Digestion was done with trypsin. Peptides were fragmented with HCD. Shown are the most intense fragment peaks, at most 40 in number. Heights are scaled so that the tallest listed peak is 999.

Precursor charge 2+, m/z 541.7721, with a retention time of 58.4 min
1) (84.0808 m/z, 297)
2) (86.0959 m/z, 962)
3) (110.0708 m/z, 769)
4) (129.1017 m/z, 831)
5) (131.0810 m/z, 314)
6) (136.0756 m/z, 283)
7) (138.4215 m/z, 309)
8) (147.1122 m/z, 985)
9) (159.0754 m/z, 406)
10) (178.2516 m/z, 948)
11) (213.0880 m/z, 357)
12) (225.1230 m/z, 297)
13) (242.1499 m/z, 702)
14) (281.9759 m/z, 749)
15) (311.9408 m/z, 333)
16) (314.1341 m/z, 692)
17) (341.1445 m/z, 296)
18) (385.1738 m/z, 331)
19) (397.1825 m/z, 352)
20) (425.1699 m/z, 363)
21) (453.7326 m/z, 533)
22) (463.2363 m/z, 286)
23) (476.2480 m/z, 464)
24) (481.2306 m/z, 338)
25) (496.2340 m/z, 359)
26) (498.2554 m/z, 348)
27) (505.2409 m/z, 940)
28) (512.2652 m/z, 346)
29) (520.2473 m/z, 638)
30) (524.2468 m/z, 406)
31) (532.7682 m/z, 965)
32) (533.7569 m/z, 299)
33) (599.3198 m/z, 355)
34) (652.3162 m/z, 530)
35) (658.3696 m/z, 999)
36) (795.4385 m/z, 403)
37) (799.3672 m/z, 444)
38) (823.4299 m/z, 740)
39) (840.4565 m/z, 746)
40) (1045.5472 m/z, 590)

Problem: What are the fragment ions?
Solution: {"y1": 147.1122, "y6": 658.3696, "y7": 795.4385, "y9++": 498.2554, "b2": 159.0754, "b4": 425.1699, "b7": 652.3162, "b8": 799.3672, "y1-H2O": 129.1017, "y8-H2O++": 453.7326, "a2": 131.0810, "a4": 397.1825, "precursor-H2O++": 532.7682, "imm(K-NH3)": 84.0808, "imm(L/I)": 86.0959, "imm(H)": 110.0708}

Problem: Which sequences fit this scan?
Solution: {"SAEHGIGFHK": "99%"}

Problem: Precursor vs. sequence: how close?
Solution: The theoretical value, m/z 541.7725, yields a relative error of -0.8 ppm.